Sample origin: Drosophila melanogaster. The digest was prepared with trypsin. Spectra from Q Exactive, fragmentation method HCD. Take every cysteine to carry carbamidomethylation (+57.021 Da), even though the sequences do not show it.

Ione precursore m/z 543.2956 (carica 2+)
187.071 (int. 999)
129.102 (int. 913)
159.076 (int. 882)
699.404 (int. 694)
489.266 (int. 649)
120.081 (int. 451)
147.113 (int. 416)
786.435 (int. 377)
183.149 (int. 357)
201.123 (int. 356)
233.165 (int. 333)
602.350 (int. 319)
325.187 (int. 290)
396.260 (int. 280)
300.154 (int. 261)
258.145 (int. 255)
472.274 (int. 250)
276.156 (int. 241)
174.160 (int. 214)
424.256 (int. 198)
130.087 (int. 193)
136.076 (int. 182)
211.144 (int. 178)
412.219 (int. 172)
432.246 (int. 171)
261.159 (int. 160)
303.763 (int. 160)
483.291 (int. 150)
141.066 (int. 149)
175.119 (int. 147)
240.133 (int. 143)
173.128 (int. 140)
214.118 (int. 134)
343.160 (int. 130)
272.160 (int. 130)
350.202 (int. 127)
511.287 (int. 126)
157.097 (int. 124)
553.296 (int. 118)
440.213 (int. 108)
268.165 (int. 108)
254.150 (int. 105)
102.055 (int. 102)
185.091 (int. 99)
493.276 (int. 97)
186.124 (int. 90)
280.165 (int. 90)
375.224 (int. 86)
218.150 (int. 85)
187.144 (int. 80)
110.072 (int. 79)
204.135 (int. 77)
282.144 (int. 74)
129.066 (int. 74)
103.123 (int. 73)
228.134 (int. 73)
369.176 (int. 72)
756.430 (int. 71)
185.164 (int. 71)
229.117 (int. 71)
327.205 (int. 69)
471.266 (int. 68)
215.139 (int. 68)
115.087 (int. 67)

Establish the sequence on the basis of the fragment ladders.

Precursor neutral mass is 1084.577 Da (m/z 543.2956, charge state 2+).

Reading from the C-terminal end, the y series starts at water plus a proton (19.018):
y1 147.113: +128.095 = K
y2 276.156: +129.043 = E
y3 375.224: +99.068 = V
y4 432.246: +57.022 = G
y5 489.266: +57.020 = G
y6 602.350: +113.084 = L/I
y7 699.404: +97.054 = P
y8 786.435: +87.031 = S
The gap from the last y ion to the whole peptide (MH+) is 299.15, which corresponds to a mass that would fit L/I + W

For the b series, read from the N-terminus and start from a proton (1.007):
b ion 187.071: +186.064 = a mass that would fit W, or A + D, or E + G
b ion 300.154: +113.083 = L/I

Together the steps give [186.064]LSPLGGVEK, with each open stretch written as its mass. Mass does not tell L from I, so L stands for either.

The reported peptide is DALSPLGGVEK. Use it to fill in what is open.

DA weighs 186.064, for the gap of 186.064.
The peptide's calculated mass is 1084.576 Da.

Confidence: secure
Matched peaks: 187.071: b2 | 129.102: y1-H2O | 159.076: a2 | 699.404: y7 | 489.266: y5 | 147.113: y1 | 786.435: y8 | 183.149: internal PL-CO | 201.123: internal LS | 602.350: y6 | 325.187: internal PLGG | 300.154: b3 | 258.145: y2-H2O | 276.156: y2 | 424.256: internal PLGGV | 130.087: y1-NH3 | 211.144: internal PL | 432.246: y4 | 173.128: internal LS-CO | 214.118: internal GGV | 343.160: internal GGVE | 272.160: a3 | 350.202: y7++ | 157.097: internal GV | 553.296: internal PLGGVE | 268.165: internal PLG | 102.055: imm(E) | 185.091: internal SP | 375.224: y3 | 282.144: b3-H2O | 228.134: internal LGG | 369.176: b4-H2O | 229.117: internal VE | 327.205: internal LGGV